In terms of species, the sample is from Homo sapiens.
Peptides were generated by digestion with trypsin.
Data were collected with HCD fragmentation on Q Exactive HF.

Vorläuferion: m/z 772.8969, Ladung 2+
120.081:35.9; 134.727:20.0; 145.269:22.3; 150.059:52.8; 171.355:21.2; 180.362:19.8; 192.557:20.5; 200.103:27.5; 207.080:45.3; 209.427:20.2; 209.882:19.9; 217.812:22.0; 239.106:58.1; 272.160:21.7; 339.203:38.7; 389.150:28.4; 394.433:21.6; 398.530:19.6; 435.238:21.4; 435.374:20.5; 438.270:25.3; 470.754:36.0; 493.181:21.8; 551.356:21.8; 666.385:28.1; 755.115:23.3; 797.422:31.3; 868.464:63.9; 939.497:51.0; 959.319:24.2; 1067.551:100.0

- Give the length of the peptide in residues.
  Residues: 15.

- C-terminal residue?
  Methionine [M].

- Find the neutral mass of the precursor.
  1543.779 Da = 2 × (m/z − 1.00728).

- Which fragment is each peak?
  1067.551 b10; 868.464 b8; 150.059 y1; 939.497 b9; 207.080 y2; 339.203 b3; 797.422 b7; 389.150 int. DMAA; 666.385 b6; 200.103 int. AQ; 438.270 int. PQLV; 551.356 b5; 272.160 int. IAS

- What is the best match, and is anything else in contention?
  LPQLVDMAAQIASGM, probability 98%

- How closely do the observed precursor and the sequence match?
  Theoretical m/z = 772.8942, thus error = +3.5 ppm.